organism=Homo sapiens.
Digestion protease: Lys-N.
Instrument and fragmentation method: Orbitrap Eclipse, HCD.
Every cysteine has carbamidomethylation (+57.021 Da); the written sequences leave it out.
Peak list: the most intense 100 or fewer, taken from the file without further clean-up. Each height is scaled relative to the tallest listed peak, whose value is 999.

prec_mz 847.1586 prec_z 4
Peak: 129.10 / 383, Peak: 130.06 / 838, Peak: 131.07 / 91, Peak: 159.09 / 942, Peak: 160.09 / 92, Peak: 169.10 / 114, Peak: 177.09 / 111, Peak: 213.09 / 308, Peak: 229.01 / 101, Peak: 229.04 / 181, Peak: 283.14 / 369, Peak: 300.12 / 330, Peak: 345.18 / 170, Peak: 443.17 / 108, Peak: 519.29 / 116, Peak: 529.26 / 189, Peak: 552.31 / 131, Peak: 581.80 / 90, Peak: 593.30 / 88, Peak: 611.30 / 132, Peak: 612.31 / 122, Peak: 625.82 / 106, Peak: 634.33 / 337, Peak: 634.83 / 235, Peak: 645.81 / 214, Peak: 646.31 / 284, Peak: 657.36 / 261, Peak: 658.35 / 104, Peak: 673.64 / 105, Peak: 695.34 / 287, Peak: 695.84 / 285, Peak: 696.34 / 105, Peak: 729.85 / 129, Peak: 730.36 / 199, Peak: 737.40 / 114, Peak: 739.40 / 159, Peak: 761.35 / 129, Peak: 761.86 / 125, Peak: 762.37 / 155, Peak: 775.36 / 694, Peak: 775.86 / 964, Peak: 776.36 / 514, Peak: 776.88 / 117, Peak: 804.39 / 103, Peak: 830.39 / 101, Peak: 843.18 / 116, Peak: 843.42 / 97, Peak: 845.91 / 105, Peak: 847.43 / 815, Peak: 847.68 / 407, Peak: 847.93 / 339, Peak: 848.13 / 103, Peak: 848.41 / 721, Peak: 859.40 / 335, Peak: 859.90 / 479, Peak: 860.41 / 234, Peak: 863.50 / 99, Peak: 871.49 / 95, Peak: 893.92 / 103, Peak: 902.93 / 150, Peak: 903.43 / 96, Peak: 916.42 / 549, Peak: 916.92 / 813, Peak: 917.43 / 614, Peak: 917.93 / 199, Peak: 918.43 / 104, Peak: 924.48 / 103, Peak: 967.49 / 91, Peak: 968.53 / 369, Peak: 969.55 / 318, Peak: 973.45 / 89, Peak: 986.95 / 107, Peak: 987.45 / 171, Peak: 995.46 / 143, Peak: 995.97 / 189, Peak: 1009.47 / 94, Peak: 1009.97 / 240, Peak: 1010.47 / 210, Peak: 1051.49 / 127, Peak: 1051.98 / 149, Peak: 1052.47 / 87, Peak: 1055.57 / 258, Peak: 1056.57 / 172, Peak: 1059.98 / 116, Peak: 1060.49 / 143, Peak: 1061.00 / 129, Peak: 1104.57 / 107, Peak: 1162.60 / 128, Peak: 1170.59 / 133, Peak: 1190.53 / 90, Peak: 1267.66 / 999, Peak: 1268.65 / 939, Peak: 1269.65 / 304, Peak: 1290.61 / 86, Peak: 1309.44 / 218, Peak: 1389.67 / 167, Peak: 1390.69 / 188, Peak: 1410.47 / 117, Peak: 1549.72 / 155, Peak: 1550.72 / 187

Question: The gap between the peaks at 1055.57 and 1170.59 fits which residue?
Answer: Observed 115.02, residue mass 115.03, matched to aspartate (D).

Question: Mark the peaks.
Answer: y2 at 177.09 | y4 at 345.18 | y6 at 529.26 | y7 at 657.36 | y9 at 871.49 | y10 at 968.53 | y11 at 1055.57 | y12 at 1170.59 | y13 at 1267.66 | y13++ at 634.33 | b6 at 737.40 | b8 at 967.49 | b11 at 1290.61 | b11++ at 645.81 | b12 at 1389.67 | b12++ at 695.34 | b13 at 1549.72 | b13++ at 775.36 | b15++ at 859.40 | b16++ at 916.42 | b17++ at 1009.47 | b18++ at 1059.98 | y11-H2O++ at 519.29 | y13-NH3++ at 625.82 | b18-NH3++ at 1051.49 | PA internal at 169.10 | PD internal at 213.09 | PAN internal at 283.14 | PDS internal at 300.12 | CPAN internal at 443.17 | PDSPTI internal at 611.30 | imm W at 159.09 | imm W M+1 at 160.09 | y13++ M+1 at 634.83 | b11++ M+1 at 646.31 | b12++ M+1 at 695.84 | b13++ M+1 at 775.86 | b13++ M+2 at 776.36 | b15++ M+1 at 859.90 | b16++ M+1 at 916.92 | b16++ M+2 at 917.43 | b16++ M+3 at 917.93 | b18-NH3++ M+1 at 1051.98 | y11 M+1 at 1056.57 | b18++ M+1 at 1060.49 | b18++ M+2 at 1061.00 | y13 M+1 at 1268.65 | y13 M+2 at 1269.65 | b12 M+1 at 1390.69 | b13 M+1 at 1550.72

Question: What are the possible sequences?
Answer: KAFQYVETHGEVCPANWTPDSPTIKPSPAAS
Match probability: 0.99

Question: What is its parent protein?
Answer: Thioredoxin-dependent peroxide reductase, mitochondrial (PRDX3, P30048), residues 217 to 247.

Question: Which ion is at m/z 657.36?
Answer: At m/z 657.36: y7, corresponding to the last 7 residues (KPSPAAS), charge 1+.

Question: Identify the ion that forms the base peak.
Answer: The annotation at m/z 1267.66 is y13, which stands for the last 13 residues (PDSPTIKPSPAAS), charge 1+.

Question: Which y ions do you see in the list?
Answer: y2, y4, y6, y7, y9, y10, y11, y12 and y13.